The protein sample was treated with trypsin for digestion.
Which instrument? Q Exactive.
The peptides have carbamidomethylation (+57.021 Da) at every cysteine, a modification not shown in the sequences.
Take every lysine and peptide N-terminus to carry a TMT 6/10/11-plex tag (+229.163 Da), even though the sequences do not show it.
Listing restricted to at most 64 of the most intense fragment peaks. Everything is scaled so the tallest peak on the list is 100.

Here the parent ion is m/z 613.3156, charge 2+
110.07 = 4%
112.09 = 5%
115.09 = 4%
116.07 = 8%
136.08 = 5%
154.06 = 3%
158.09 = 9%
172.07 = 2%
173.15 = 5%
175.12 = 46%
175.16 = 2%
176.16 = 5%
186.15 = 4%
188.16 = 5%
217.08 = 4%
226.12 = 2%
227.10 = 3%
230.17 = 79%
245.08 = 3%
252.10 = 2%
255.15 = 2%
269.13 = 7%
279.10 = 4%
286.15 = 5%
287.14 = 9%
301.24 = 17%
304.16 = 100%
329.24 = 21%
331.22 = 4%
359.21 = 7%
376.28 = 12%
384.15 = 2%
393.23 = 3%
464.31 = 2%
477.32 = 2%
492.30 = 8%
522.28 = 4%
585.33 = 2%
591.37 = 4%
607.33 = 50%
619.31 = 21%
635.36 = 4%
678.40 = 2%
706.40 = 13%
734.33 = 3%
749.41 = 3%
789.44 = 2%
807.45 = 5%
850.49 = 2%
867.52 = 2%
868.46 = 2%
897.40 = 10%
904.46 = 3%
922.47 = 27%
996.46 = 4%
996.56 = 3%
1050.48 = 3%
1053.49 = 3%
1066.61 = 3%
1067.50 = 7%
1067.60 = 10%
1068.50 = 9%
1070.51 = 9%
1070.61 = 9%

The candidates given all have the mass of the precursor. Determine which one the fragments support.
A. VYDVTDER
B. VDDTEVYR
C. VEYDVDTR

(A)

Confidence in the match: 99%
Peak identities: 175.12 -> y1, 304.16 -> y2, 619.31 -> y5, 734.33 -> y6, 897.40 -> y7, 329.24 -> b1, 492.30 -> b2, 607.33 -> b3, 706.40 -> b4, 807.45 -> b5, 922.47 -> b6, 158.09 -> y1-17, 286.15 -> y2-18, 287.14 -> y2-17, 789.44 -> b5-18, 904.46 -> b6-18, 301.24 -> a1, 464.31 -> a2, 678.40 -> a4, 217.08 -> int TD, 245.08 -> int DE, 279.10 -> int YD, 112.09 -> Imm-R-17, 136.08 -> Imm-Y, 230.17 -> tag ion